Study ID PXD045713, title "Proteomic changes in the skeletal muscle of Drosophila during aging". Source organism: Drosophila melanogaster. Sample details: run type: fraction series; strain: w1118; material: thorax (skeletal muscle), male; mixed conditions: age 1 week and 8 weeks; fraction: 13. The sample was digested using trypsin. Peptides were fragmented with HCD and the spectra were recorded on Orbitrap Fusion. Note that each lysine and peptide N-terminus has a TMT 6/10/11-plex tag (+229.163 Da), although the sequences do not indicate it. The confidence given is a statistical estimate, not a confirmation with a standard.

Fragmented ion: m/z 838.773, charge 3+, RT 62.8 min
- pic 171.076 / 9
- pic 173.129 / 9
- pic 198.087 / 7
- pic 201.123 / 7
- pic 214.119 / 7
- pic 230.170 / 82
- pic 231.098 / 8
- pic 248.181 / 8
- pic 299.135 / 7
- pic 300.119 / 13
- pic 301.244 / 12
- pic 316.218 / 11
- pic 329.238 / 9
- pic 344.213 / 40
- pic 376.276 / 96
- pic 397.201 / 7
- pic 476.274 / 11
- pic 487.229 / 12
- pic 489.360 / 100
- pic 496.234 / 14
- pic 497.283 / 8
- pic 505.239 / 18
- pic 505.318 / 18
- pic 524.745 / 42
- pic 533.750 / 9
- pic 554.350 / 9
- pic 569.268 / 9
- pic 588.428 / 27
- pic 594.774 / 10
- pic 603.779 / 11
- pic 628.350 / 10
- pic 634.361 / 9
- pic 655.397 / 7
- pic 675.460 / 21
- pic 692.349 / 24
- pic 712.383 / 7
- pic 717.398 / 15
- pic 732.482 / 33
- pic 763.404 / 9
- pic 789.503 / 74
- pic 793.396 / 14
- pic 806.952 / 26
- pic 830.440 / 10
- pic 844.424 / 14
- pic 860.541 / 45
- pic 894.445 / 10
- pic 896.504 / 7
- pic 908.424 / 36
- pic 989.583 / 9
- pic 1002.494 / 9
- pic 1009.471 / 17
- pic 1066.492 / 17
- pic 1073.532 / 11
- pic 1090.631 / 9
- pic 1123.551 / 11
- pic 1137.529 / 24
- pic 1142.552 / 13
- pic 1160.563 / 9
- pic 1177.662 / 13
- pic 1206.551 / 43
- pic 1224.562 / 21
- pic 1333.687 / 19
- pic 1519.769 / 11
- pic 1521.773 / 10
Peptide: VM(ox)TDTDTGASISTEAGGSVLK
Probability: 99%
Modified residues: oxidation on M2; Backbone bonds with an ion: 19 of 20; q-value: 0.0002; Protein: Solute carrier family 66 member 2 (BcDNA:SD10385, M9PEZ6); Order not fixed by the main ion series: T3-D4
What each peak is:
- pic 171.076 / 9 = ?
- pic 173.129 / 9 = internal SI-CO
- pic 198.087 / 7 = ?
- pic 201.123 / 7 = internal SI
- pic 214.119 / 7 = ?
- pic 230.170 / 82 = whole tag
- pic 231.098 / 8 = internal TE
- pic 248.181 / 8 = ?
- pic 299.135 / 7 = ?
- pic 300.119 / 13 = ?
- pic 301.244 / 12 = a1
- pic 316.218 / 11 = ?
- pic 329.238 / 9 = b1
- pic 344.213 / 40 = ?
- pic 376.276 / 96 = y1
- pic 397.201 / 7 = ?
- pic 476.274 / 11 = b2
- pic 487.229 / 12 = ?
- pic 489.360 / 100 = y2
- pic 496.234 / 14 = ?
- pic 497.283 / 8 = ?
- pic 505.239 / 18 = ?
- pic 505.318 / 18 = ?
- pic 524.745 / 42 = ?
- pic 533.750 / 9 = ?
- pic 554.350 / 9 = ?
- pic 569.268 / 9 = ?
- pic 588.428 / 27 = y3
- pic 594.774 / 10 = ?
- pic 603.779 / 11 = ?
- pic 628.350 / 10 = b4-CH4SO
- pic 634.361 / 9 = ?
- pic 655.397 / 7 = ?
- pic 675.460 / 21 = y4
- pic 692.349 / 24 = b4
- pic 712.383 / 7 = ?
- pic 717.398 / 15 = ?
- pic 732.482 / 33 = y5
- pic 763.404 / 9 = ?
- pic 789.503 / 74 = y6
- pic 793.396 / 14 = b5
- pic 806.952 / 26 = ?
- pic 830.440 / 10 = ?
- pic 844.424 / 14 = b6-CH4SO
- pic 860.541 / 45 = y7
- pic 894.445 / 10 = ?
- pic 896.504 / 7 = ?
- pic 908.424 / 36 = b6
- pic 989.583 / 9 = y8
- pic 1002.494 / 9 = b8-CH4SO
- pic 1009.471 / 17 = b7
- pic 1066.492 / 17 = b8
- pic 1073.532 / 11 = b9-CH4SO
- pic 1090.631 / 9 = y9
- pic 1123.551 / 11 = ?
- pic 1137.529 / 24 = b9
- pic 1142.552 / 13 = ?
- pic 1160.563 / 9 = b10-CH4SO
- pic 1177.662 / 13 = y10
- pic 1206.551 / 43 = b10-H2O
- pic 1224.562 / 21 = b10
- pic 1333.687 / 19 = ?
- pic 1519.769 / 11 = ?
- pic 1521.773 / 10 = ?
Looks chimeric with: NPLTQMEEEK (2+, m/z 838.95): 505.32 -> y2 | 554.35 -> b3 | 634.36 -> y3 | 655.40 -> b4 | 763.40 -> y4 | 894.45 -> y5 | 1123.55 -> y7 | 1333.69 -> y9